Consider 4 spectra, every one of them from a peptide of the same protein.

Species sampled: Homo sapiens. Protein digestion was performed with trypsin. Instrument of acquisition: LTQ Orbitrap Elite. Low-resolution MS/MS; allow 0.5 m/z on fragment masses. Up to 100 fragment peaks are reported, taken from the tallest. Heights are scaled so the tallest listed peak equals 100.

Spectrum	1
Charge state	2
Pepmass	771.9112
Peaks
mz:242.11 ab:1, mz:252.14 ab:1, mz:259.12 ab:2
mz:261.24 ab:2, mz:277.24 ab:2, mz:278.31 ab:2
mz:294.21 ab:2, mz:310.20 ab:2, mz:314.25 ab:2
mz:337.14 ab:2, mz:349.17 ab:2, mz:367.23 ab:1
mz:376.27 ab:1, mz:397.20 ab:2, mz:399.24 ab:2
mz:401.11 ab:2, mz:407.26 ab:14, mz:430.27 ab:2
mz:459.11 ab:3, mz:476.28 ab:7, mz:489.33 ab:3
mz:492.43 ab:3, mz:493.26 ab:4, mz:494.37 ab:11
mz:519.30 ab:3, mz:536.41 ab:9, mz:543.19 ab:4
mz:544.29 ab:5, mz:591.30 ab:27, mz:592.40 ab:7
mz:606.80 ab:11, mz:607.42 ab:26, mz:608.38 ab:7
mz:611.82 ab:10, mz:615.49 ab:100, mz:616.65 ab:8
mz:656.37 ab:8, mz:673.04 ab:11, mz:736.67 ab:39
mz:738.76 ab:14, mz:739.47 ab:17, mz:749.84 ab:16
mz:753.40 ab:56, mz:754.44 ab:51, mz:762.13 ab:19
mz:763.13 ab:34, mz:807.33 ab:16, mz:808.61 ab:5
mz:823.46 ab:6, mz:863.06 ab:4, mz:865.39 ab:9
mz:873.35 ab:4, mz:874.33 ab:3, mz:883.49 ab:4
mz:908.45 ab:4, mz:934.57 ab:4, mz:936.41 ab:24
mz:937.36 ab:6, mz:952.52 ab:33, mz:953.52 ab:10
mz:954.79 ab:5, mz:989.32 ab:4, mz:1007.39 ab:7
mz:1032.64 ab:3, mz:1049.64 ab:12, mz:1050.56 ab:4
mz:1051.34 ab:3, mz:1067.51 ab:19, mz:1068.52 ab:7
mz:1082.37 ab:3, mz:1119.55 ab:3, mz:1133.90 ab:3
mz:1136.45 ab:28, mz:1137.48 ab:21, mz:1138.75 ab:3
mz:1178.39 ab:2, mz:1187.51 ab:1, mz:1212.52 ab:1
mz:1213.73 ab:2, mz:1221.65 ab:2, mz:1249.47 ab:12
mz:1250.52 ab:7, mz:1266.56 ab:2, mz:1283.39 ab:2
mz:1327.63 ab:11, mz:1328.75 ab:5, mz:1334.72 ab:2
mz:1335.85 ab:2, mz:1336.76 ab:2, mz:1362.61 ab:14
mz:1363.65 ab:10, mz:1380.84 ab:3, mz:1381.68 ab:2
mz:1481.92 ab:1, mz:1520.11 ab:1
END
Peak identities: 294.21 [y2] | 407.26 [y3] | 459.11 [b4-NH3] | 476.28 [b4] | 519.30 [y4-NH3] | 536.41 [y4] | 591.30 [b5] | 592.40 [b5 13C] | 607.42 [y5] | 608.38 [y5 13C] | 615.49 [y10++] | 673.04 [y11++ or b12-H2O++] | 763.13 [precursor-H2O++] | 807.33 [b7] | 865.39 [y7] | 908.45 [a8] | 934.57 [y8-H2O] | 936.41 [b8] | 937.36 [b8 13C] | 952.52 [y8] | 953.52 [y8 13C] | 1007.39 [b9] | 1067.51 [y9] | 1068.52 [y9 13C] | 1119.55 [b10-NH3] | 1136.45 [b10] | 1137.48 [b10 13C] | 1249.47 [b11] | 1250.52 [b11 13C] | 1327.63 [y11-NH3] | 1328.75 [y11-NH3 13C] | 1334.72 [a12] | 1362.61 [b12] | 1363.65 [b12 13C]
Suggested sequence: VVDR(+6)DSEEAEIIR(+6)
Posterior probability: 99%

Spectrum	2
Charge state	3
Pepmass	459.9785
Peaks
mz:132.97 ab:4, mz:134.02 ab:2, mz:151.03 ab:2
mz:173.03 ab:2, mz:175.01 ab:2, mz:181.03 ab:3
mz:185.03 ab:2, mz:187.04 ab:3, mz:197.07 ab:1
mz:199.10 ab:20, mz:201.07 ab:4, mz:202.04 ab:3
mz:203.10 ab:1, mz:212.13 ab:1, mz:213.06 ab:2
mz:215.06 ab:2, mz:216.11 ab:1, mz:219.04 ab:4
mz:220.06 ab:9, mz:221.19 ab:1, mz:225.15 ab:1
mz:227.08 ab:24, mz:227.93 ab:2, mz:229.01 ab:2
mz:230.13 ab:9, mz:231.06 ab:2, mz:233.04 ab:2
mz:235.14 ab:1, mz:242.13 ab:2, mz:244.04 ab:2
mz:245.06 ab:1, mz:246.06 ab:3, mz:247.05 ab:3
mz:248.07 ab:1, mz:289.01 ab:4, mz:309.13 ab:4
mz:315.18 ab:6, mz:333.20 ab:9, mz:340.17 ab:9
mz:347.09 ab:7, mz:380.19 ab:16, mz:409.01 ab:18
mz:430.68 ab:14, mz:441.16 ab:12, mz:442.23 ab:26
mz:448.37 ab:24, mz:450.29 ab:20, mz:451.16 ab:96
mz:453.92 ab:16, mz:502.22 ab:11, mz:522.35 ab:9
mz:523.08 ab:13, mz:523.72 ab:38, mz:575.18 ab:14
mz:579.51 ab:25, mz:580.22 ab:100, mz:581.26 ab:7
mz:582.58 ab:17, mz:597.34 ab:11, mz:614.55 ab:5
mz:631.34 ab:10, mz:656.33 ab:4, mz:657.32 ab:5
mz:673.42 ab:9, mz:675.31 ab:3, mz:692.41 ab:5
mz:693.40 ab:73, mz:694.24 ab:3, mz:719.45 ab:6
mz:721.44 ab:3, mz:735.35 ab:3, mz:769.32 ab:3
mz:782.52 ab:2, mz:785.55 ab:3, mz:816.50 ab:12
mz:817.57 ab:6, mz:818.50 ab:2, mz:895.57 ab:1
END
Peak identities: 151.03 [y1] | 220.06 [b2] | 315.18 [b3-H2O] | 333.20 [b3] | 380.19 [b7++] | 409.01 [y7++] | 453.92 [precursor-H2O+++] | 523.72 [y9++] | 580.22 [y10++] | 614.55 [b11++] | 719.45 [y6] | 816.50 [y7] | 817.57 [y7 13C]
Suggested sequence: SK(+4)LPK(+4)PVQDLIK(+4)
Posterior probability: 99%

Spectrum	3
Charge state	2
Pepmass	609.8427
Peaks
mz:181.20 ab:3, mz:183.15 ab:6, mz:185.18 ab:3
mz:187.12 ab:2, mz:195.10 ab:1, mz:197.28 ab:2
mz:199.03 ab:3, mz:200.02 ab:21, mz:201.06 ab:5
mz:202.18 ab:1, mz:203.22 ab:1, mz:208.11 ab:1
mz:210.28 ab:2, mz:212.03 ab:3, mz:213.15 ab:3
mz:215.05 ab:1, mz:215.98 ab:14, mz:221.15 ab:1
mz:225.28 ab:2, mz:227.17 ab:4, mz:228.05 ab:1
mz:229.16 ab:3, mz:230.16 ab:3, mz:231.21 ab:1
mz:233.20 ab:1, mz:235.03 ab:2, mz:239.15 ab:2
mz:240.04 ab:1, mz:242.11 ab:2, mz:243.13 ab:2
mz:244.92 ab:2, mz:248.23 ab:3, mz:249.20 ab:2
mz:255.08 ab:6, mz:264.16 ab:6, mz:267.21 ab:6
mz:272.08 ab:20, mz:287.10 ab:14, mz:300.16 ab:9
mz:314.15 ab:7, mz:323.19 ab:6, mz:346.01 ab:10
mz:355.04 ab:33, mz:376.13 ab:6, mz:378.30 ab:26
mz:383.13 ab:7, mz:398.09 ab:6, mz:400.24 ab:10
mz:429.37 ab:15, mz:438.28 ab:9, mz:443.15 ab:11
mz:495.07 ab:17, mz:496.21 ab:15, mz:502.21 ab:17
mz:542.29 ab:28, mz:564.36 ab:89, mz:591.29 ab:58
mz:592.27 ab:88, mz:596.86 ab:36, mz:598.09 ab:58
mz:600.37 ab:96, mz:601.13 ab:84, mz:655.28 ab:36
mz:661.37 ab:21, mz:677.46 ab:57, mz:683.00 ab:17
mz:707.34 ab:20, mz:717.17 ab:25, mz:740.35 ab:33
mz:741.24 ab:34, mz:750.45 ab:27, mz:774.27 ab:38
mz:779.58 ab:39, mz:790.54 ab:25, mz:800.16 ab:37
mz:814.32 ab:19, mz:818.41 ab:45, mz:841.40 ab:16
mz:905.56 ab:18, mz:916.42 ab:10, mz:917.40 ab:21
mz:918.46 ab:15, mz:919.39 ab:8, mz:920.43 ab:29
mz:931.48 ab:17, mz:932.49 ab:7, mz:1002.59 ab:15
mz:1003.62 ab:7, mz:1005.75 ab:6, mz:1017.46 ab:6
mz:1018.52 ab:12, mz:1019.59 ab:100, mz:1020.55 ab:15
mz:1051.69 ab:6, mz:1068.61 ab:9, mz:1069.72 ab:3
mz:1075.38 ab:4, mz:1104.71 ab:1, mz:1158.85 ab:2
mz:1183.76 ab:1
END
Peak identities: 183.15 [b2-NH3] | 200.02 [b2] | 264.16 [y2] | 314.15 [b3] | 378.30 [y3] | 542.29 [b5] | 564.36 [y4] | 600.37 [precursor-H2O++] | 655.28 [b6] | 677.46 [y5] | 790.54 [y6] | 841.40 [b7] | 905.56 [y7] | 1002.59 [y8-NH3] | 1003.62 [y8-NH3 13C] | 1019.59 [y8] | 1020.55 [y8 13C] | 1068.61 [b9] | 1069.72 [b9 13C]
Suggested sequence: AQNDLIWNIK(+4)
Posterior probability: 99%

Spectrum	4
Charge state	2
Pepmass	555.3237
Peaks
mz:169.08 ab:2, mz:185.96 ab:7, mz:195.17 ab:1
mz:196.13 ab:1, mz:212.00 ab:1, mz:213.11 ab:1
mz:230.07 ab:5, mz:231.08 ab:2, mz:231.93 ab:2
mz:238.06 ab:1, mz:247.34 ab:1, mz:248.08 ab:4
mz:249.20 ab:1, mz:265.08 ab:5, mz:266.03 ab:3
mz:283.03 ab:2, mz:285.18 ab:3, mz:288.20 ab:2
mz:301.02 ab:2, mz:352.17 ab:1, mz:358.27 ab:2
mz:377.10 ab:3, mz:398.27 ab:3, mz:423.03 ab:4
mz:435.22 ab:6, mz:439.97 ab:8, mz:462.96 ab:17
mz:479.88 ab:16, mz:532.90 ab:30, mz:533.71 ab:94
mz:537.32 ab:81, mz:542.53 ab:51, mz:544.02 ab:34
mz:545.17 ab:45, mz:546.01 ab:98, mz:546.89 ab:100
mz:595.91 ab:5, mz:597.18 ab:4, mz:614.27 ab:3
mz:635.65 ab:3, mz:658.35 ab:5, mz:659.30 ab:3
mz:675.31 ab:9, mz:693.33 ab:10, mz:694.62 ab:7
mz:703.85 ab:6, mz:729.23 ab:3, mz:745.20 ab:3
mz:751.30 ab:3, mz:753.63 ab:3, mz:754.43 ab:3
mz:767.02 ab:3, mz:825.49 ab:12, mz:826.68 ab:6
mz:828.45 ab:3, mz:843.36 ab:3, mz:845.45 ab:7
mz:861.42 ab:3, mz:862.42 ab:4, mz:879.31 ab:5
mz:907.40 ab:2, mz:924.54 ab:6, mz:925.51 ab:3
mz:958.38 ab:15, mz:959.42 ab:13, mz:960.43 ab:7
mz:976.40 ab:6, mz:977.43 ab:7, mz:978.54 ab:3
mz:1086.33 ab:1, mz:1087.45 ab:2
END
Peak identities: 185.96 [b2] | 248.08 [y2-NH3] | 265.08 [y2] | 285.18 [b3] | 435.22 [y4] | 462.96 [y8++] | 546.01 [precursor-H2O++] | 658.35 [b6-NH3] | 675.31 [b6] | 693.33 [y6] | 825.49 [y7] | 826.68 [y7 13C] | 828.45 [b8-NH3] | 845.45 [b8] | 907.40 [y8-NH3] | 924.54 [y8] | 925.51 [y8 13C]
Suggested sequence: GQVK(+4)EEGINK(+4)
Posterior probability: 99%

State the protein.
Poly [ADP-ribose] polymerase 1 (PARP1, P09874).

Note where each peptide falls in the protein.
AQNDLIWNIK (240-249), GQVKEEGINK (509-518), SKLPKPVQDLIK (663-674), VVDRDSEEAEIIR (803-815).

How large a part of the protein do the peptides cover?
Out of 1014 residues, 45; that is 4%.